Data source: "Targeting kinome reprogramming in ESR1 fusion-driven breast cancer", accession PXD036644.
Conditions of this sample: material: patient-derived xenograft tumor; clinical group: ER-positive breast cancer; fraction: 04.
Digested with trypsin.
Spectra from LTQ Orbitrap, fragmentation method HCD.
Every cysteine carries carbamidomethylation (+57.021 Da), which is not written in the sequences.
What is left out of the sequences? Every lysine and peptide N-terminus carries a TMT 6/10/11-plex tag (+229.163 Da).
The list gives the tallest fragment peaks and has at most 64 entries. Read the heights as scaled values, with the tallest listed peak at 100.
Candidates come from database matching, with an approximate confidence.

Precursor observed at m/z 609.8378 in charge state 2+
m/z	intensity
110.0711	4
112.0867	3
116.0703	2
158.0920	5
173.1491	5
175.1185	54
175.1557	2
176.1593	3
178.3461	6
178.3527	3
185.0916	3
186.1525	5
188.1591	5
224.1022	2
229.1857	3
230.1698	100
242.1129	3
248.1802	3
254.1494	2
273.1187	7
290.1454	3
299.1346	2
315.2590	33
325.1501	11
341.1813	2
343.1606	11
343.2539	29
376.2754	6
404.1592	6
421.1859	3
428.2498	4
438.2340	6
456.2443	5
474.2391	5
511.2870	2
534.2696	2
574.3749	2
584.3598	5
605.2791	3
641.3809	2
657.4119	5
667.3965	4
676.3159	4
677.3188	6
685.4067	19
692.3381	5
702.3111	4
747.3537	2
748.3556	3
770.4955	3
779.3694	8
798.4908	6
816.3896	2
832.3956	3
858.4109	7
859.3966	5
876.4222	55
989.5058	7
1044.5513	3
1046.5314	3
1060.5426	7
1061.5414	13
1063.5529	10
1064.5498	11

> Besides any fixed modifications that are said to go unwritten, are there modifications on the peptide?
No, none to report.

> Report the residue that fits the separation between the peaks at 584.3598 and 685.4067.
Gap of 101.0469 observed, consistent with residue mass 101.0477 for threonine (T).

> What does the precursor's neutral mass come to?
From (m/z − 1.00728) × 2 we get 1217.661 Da.

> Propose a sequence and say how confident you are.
{"LPSGTIMDR": "firm"}

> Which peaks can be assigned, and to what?
175.1185 is y1; 290.1454 is y2; 421.1859 is y3; 534.2696 is y4; 692.3381 is y6; 779.3694 is y7; 876.4222 is y8; 343.2539 is b1; 584.3598 is b4; 685.4067 is b5; 798.4908 is b6; 1044.5513 is b8; 158.0920 is y1-17; 273.1187 is y2-17; 404.1592 is y3-17; 858.4109 is y8-18; 859.3966 is y8-17; 667.3965 is b5-18; 315.2590 is a1; 657.4119 is a5; 770.4955 is a6; 185.0916 is internal PS; 224.1022 is internal PSG-18; 242.1129 is internal PSG; 343.1606 is internal PSGT; 456.2443 is internal PSGTI; 112.0867 is imm(R-17); 230.1698 is cleaved tag

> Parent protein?
Ubiquitin conjugation factor E4 B (UBE4B, O95155, Homo sapiens), residues 1247 to 1255.

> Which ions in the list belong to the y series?
y1, y2, y3, y4, y6, y7 and y8.

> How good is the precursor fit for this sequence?
That is an error of -2.5 ppm, since the calculated m/z is 609.8393.

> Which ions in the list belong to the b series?
b1, b4, b5, b6 and b8.